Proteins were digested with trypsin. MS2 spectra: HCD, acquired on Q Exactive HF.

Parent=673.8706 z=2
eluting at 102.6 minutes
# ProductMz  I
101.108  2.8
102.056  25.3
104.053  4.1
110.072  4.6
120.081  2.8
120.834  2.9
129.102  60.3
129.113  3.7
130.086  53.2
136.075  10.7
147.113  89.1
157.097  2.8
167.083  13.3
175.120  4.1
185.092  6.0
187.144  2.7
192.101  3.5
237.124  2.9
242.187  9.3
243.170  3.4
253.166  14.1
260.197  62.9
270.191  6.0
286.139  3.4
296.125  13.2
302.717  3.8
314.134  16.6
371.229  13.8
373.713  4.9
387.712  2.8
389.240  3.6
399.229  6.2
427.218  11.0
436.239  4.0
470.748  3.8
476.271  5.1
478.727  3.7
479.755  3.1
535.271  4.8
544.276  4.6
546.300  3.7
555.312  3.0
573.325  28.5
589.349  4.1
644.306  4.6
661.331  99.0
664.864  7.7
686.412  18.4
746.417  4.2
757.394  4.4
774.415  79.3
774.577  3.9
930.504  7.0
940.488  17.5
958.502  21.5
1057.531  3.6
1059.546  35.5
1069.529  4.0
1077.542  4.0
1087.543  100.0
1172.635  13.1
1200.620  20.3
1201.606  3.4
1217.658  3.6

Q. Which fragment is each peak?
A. y1 +K = 147.113 | y2 +L = 260.197 | y3 +E = 389.240 | y4 +S = 476.271 | y5 +P = 573.325 | y6 +L = 686.412 | y9 +EFD = 1077.542 | b2 +LR = 270.191 | b4 +EF = 546.300 | b5 +D = 661.331 | b6 +L = 774.415 | b6(2+) = 387.712 | b7(2+) +P = 436.239 | b8 +S = 958.502 | b8(2+) = 479.755 | b9 +E = 1087.543 | b9(2+) = 544.276 | b10 +L = 1200.620 | y1-H2O = 129.102 | y1-NH3 = 130.086 | y2-H2O = 242.187 | y2-NH3 = 243.170 | y3-H2O = 371.229 | y5-H2O = 555.312 | y9-H2O = 1059.546 | b2-NH3 = 253.166 | b5-NH3 = 644.306 | b6-NH3 = 757.394 | b8-H2O = 940.488 | b8-H2O(2+) = 470.748 | b9-H2O = 1069.529 | b9-H2O(2+) = 535.271 | a6 = 746.417 | a8 = 930.504 | a10 = 1172.635 | prec-H2O(2+) = 664.864 | int PS-CO = 157.097 | int PS-H2O = 167.083 | int PS = 185.092 | int PSE-H2O = 296.125 | int PSE = 314.134 | int LPSE = 427.218 | imm K = 101.108 | imm E = 102.056 | imm F = 120.081 | imm R = 129.113

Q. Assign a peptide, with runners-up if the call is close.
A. LREFDLPSELK
Estimated confidence: very strong

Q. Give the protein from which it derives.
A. Uterine Lumin Expressed/locailized (ule-5, Q9XWT3, Caenorhabditis elegans), residues 73 to 83.

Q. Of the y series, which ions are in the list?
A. y1, y2, y3, y4, y5, y6 and y9.

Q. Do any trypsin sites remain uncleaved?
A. Missed cleavages: 1; C-terminal to R2.